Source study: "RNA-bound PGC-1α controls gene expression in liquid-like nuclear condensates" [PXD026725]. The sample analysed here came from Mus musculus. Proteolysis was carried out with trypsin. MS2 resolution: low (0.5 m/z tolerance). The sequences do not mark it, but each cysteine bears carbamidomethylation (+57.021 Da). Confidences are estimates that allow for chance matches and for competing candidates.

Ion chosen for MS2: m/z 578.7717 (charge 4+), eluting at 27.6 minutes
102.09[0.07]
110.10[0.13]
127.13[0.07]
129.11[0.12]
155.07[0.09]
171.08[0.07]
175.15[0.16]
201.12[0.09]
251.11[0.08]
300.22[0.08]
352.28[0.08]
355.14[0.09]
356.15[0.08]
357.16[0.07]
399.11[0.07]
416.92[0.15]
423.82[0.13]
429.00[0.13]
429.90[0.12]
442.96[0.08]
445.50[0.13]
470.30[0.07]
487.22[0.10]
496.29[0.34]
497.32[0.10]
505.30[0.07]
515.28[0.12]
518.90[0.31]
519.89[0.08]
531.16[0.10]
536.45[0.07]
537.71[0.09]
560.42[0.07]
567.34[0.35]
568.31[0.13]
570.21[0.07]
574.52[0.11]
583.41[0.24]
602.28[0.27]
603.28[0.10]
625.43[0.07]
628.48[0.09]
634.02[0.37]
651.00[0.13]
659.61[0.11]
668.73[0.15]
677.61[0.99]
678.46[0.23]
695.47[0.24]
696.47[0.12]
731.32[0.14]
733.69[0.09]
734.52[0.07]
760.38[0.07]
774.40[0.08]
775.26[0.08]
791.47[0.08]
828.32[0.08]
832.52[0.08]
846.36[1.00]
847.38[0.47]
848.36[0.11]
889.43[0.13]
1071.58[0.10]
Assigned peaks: [(175.15, "y1"), (399.11, "y3"), (496.29, "y4"), (567.34, "y5"), (695.47, "y6"), (832.52, "y7"), (889.43, "y8"), (445.50, "y8++"), (518.90, "y9++"), (583.41, "y10++"), (634.02, "y11++"), (677.61, "y12++"), (791.47, "y14++"), (487.22, "b5"), (602.28, "b6"), (731.32, "b7"), (846.36, "b8"), (423.82, "b8++"), (355.14, "b4-NH3"), (470.30, "b5-NH3"), (828.32, "b8-H2O"), (416.92, "y7++ or y11-H2O+++"), (110.10, "imm(H)"), (497.32, "y4 isotope"), (568.31, "y5 isotope"), (603.28, "b6 isotope"), (696.47, "y6 isotope"), (847.38, "b8 isotope")]
Proposed sequence: ASRGDDEDISTEFGHKAPSHR - 99%
Share of listed intensity explained: 66% | Backbone bonds with an ion: 15 of 20 | Protein: Histidine-rich calcium-binding protein (Hrc, Q9WVE4) | Position in protein: 465-485 | Protein's organism: Mus musculus | Order not fixed by the main ion series: A1-D5, S19-H20